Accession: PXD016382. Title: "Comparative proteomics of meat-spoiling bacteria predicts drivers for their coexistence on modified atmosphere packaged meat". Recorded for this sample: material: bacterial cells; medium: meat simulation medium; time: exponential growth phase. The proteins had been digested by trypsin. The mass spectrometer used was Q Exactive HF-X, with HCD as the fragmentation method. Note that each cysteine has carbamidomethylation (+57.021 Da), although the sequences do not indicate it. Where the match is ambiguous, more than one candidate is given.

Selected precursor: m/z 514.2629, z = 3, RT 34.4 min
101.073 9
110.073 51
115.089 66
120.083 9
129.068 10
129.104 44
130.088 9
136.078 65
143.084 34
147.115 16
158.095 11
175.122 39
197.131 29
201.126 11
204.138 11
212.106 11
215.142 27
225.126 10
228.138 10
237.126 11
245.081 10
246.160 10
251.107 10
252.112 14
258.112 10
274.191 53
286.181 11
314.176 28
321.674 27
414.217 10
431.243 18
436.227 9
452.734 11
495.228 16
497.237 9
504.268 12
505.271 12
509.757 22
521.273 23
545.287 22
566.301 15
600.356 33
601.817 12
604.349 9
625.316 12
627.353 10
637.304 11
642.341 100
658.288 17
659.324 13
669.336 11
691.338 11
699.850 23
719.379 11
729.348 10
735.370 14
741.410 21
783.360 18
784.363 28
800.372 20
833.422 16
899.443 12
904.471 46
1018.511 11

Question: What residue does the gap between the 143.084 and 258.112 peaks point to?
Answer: Gap of 115.028 observed, consistent with residue mass 115.027 for aspartate (D).

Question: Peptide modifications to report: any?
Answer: No modifications to list.

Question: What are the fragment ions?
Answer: 175.122 y1 +R; 246.160 y2 +A; 431.243 y4 +NA; 545.287 y5 +N; 642.341 y6 +P; 321.674 y6++; 741.410 y7 +V; 904.471 y8 +Y; 521.273 y9++ +H; 699.850 y12++ +DEL; 735.370 y13++ +A; 143.084 b2 +AA; 258.112 b3 +D; 637.304 b6 +ELH; 800.372 b7 +Y; 899.443 b8 +V; 158.095 y1-NH3; 414.217 y4-NH3; 625.316 y6-NH3; 691.338 y12-NH3++; 115.089 a2; 197.131 internal VP; 212.106 internal PN; 245.081 internal DE; 495.228 internal DELH; 110.073 immonium H; 136.078 immonium Y

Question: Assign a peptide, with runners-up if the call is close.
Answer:
- AADELHYVPNNAAR (99%)

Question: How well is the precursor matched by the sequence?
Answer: With a calculated m/z of 514.2549, the error comes to +15.5 ppm.